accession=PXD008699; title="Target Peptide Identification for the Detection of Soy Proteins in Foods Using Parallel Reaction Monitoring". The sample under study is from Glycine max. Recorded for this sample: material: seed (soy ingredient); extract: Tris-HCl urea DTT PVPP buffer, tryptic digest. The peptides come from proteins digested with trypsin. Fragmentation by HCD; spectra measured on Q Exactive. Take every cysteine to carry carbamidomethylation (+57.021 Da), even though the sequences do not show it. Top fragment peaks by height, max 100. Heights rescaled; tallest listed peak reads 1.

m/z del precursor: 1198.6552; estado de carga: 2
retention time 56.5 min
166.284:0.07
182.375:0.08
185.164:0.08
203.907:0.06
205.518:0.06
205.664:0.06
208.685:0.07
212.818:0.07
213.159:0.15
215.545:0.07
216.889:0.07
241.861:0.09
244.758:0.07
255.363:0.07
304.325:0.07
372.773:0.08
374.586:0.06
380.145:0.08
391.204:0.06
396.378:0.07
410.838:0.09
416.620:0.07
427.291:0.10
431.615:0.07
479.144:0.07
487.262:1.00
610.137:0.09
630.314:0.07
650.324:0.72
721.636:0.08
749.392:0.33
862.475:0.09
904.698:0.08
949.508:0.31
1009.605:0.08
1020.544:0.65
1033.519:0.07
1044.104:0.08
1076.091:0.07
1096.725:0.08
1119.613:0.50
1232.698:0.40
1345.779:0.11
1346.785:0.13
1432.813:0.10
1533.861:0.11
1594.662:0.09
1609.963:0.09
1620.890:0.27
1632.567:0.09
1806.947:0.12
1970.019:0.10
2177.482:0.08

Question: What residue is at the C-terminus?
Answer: R = arginine.

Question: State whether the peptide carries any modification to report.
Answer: The answer is no.

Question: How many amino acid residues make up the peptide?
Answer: 22 residues long.

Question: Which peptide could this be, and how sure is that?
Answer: VLITYDASTSLLVASLVYPSQR, probability 0.99

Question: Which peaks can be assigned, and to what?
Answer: a2 (185.164), b2 (213.159), int(TYD) (380.145), b4 (427.291), y4 (487.262), y5 (650.324), y6 (749.392), y7 (862.475), y8 (949.508), y9 (1020.544), b10-H2O (1033.519), y10 (1119.613), y11 (1232.698), y12 (1345.779), y12 M+1 (1346.785), y13 (1432.813), y14 (1533.861), y15 (1620.890), y17 (1806.947), y18 (1970.019)

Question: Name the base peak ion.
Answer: The peak at m/z 487.262 is the ion y4, which here means the last 4 residues (PSQR), charge 1+.

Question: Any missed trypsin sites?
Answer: Count: 0.

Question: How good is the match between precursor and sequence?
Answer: A theoretical m/z of 1198.6572 puts the error at -1.7 ppm.

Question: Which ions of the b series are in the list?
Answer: b2 and b4.